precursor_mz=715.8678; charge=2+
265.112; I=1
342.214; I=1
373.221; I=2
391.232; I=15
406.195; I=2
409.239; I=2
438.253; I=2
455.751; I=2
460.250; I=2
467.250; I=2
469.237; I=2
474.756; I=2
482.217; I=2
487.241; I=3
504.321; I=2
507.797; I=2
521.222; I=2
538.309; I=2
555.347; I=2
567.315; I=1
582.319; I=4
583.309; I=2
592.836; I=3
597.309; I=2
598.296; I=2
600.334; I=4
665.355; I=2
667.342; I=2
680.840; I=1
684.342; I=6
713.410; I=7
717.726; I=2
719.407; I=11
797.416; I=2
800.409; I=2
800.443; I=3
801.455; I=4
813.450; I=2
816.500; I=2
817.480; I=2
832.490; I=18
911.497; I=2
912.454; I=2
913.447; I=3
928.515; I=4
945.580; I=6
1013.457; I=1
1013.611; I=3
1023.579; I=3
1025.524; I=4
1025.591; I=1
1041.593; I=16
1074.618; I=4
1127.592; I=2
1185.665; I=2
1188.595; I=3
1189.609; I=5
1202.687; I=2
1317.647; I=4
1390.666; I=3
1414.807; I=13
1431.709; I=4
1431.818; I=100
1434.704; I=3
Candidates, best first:
#1 IEYLDLSHN[+0.9840]GLR [fairly high]
Modifications: deamidation on N9 | Mass error: +0.6 ppm | Explained intensity: 8% | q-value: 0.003 | Protein's organism: Mus musculus | Precursor neutral mass: 1429.721 Da | Order taken from the database: N9-R12
Explained peaks: 406.20 [b(3)] | 460.25 [y(4)] | 597.31 [y(5)] | 684.34 [y(6)] | 797.42 [y(7)] | 912.45 [y(8)] | 1025.52 [y(9)] | 1188.60 [y(10)] | 1317.65 [y(11)]

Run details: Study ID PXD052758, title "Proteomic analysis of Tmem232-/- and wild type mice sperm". Derived from Mus musculus. Experimental condition: material: sperm from caudal epididymis; time: 8 weeks old; multiplexed genotypes: Tmem232 knockout and wild type. The digesting enzyme was trypsin. Analysis was carried out on timsTOF Pro. Fragment peaks have been charge-reduced to 1+ wherever their charge could be determined.